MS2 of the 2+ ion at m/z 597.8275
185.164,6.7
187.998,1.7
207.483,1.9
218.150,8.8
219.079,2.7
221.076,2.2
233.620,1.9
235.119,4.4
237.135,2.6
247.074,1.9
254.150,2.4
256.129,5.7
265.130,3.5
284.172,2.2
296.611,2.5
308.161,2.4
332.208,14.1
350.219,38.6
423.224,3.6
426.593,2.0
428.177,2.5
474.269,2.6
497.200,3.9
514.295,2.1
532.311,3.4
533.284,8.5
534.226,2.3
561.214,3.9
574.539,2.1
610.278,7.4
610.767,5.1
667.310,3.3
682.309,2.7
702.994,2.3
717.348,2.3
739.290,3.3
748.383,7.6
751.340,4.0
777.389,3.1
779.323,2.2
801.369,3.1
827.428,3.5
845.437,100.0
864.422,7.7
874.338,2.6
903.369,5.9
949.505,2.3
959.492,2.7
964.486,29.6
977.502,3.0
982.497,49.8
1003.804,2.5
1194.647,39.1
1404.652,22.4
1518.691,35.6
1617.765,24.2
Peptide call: LVHPSENSIAK (very high, 99%)
Mods: none
Elemental formula: C52H87N15O17
Precursor mass error: +0.0 ppm
Intensity explained: 64%
Bonds covered: 7 of 10
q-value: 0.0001
Observed mass: 1193.640 Da
Explained peaks:
| m/z | ion |
|---|---|
| 845.437 | y8 |
| 982.497 | y9 |
| 1194.647 | prec |
| 350.219 | b3 |
| 964.486 | y9-H2O |
| 332.208 | b3-H2O |
| 218.150 | y2 |
| 864.422 | b8 |
| 748.383 | y7 |
| 185.164 | a2 |
| 235.119 | internal HP |
| 423.224 | y8²⁺ |
| 827.428 | y8-H2O |
| 532.311 | y5 |
| 777.389 | b7 |
| 977.502 | b9 |
| 959.492 | b9-H2O |
| 237.135 | internal VH |
| 428.177 | internal PSEN |
| 949.505 | a9 |
| 514.295 | y5-H2O |

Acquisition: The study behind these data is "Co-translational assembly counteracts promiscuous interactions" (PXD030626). Organism of origin: Saccharomyces cerevisiae. Digested with trypsin. Acquisition was done on Orbitrap Fusion Lumos. Where isotope peaks gave a fragment's charge, it was converted to its singly charged m/z.